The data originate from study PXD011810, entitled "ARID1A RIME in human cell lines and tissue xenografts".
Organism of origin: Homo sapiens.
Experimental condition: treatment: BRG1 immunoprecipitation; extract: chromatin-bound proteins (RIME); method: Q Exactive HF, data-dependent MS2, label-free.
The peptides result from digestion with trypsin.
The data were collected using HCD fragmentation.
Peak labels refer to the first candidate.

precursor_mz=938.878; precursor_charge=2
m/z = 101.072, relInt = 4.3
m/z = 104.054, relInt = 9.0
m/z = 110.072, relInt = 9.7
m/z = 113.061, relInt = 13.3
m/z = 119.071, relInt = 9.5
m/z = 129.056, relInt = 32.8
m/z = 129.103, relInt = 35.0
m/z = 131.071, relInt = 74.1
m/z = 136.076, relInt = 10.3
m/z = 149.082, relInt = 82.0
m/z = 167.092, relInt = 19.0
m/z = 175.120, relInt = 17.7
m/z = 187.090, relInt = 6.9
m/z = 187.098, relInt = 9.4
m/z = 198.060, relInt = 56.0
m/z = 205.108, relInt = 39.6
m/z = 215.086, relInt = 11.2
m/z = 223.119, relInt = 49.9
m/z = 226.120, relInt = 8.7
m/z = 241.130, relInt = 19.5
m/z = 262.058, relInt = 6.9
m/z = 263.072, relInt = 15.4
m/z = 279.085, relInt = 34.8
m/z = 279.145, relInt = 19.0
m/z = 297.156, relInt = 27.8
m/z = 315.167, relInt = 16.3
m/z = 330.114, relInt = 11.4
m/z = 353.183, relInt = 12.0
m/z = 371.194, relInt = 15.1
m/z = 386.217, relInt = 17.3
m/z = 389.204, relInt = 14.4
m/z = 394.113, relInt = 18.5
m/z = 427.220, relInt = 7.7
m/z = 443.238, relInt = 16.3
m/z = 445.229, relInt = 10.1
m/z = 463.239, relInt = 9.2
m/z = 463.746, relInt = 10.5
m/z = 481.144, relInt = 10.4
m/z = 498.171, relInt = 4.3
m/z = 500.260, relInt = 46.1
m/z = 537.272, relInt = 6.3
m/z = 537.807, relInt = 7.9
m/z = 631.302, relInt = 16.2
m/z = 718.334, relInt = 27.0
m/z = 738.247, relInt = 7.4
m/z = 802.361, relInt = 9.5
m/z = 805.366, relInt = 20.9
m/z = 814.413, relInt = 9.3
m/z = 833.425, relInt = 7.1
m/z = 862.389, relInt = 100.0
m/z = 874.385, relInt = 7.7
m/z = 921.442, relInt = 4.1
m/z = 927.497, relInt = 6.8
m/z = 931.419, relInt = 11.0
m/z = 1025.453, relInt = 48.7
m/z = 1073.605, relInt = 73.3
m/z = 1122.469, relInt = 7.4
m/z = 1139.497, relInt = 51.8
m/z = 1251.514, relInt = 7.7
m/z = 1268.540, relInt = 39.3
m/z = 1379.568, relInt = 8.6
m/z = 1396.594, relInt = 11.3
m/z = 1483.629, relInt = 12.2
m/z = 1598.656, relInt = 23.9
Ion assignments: 862.389 = y9, 1139.497 = y11, 1025.453 = y10, 500.260 = y5, 1268.540 = y12, 279.085 = b2, 718.334 = y7, 1598.656 = y15, 805.366 = y8, 394.113 = b3, 175.120 = y1, 386.217 = y3, 443.238 = y4, 631.302 = y6, 263.072 = internal M[Oxidation]D, 1483.629 = y14, 330.114 = b3-CH4SO, 1396.594 = y13, 215.086 = b2-CH4SO, 481.144 = b4, 136.076 = imm Y, 104.054 = imm M, 1379.568 = y13-NH3, 1251.514 = y12-NH3, 738.247 = b6, 1122.469 = y11-NH3, 101.072 = imm Q
Proposed sequence: MM[Oxidation]DSQENYGSSMGGPNR
Match probability: 0.75
Lower-ranked matches: M[Oxidation]MDSQENYGSSMGGPNR 0.20
The fragments leave the site open.
Species: Homo sapiens
Measured neutral mass: 1875.741 Da